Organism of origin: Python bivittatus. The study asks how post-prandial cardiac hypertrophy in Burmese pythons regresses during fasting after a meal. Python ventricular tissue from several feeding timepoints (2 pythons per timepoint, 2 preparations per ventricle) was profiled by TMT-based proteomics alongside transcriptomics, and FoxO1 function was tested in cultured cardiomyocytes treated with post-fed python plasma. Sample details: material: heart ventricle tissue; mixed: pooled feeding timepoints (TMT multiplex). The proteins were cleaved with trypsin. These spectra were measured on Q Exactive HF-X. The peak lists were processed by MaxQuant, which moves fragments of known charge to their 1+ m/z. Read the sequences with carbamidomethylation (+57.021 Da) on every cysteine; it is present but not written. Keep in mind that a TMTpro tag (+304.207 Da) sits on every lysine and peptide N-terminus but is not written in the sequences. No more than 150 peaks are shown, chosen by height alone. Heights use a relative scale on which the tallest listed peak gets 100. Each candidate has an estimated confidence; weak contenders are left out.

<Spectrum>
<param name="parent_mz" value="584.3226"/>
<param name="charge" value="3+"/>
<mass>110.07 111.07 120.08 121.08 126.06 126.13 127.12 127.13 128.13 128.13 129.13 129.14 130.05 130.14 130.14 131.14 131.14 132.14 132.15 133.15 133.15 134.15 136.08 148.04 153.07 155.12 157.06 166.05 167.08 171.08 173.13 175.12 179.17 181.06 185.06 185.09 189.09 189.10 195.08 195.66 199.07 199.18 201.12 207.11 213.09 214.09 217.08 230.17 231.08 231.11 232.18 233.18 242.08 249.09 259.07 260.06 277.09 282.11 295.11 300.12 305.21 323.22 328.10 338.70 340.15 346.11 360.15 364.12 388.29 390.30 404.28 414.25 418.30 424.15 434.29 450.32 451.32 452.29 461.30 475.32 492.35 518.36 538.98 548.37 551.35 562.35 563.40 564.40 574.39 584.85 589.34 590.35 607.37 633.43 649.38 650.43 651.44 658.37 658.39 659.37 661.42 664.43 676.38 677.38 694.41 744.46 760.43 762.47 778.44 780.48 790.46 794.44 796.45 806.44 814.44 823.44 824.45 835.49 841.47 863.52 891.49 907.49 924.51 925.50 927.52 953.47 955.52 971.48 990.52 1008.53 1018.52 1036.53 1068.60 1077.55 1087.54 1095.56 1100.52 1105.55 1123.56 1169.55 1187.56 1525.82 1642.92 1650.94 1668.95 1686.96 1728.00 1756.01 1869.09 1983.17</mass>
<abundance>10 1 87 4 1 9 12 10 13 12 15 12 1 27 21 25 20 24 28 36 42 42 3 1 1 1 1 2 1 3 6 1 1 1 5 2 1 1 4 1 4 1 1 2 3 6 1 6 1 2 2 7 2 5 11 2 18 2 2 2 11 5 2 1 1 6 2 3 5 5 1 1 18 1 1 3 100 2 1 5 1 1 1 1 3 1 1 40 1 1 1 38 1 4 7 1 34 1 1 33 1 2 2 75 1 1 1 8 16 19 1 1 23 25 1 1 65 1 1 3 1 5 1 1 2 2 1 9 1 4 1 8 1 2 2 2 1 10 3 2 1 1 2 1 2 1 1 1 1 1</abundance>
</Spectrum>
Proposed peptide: IGDSFM(+15.99)ESLK
Probability: 99%
Error: -0.5 ppm | Intensity explained: 86% | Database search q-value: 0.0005 | Protein match: Calponin (CNN1, A0A9F2NI02) | Measured neutral mass: 1749.946 Da
Fragment ions:
120.08 imm F
121.08 imm F isotope
126.13 reporter ion
127.12 reporter ion
127.13 reporter ion
128.13 reporter ion
128.13 reporter ion
129.13 reporter ion
129.14 reporter ion
130.14 reporter ion
130.14 reporter ion
131.14 reporter ion
131.14 reporter ion
132.14 reporter ion
132.15 reporter ion
133.15 reporter ion
133.15 reporter ion
134.15 reporter ion
173.13 internal SL-CO
189.09 internal ES-CO
199.07 internal ES-H2O
201.12 internal SL
217.08 internal ES
249.09 internal M(+15.99)E-CO
259.07 internal M(+15.99)E-H2O
277.09 internal M(+15.99)E
295.11 internal FM(+15.99)
305.21 intact tag
346.11 internal M(+15.99)ES-H2O
364.12 internal M(+15.99)ES
390.30 a1
418.30 b1
424.15 internal FM(+15.99)E
434.29 y1-NH3
451.32 y1
475.32 b2
562.35 a3
564.40 y2
590.35 b3
633.43 y3-H2O
649.38 a4
651.44 y3
659.37 b4-H2O
677.38 b4
762.47 y4-H2O
780.48 y4
796.45 a5
806.44 b5-H2O
824.45 b5
863.52 y5-CH4SO
907.49 b6-CH4SO
927.52 y5
953.47 b6-H2O
971.48 b6
1036.53 b7-CH4SO
1100.52 b7
1123.56 b8-CH4SO
1169.55 b8-H2O
1187.56 b8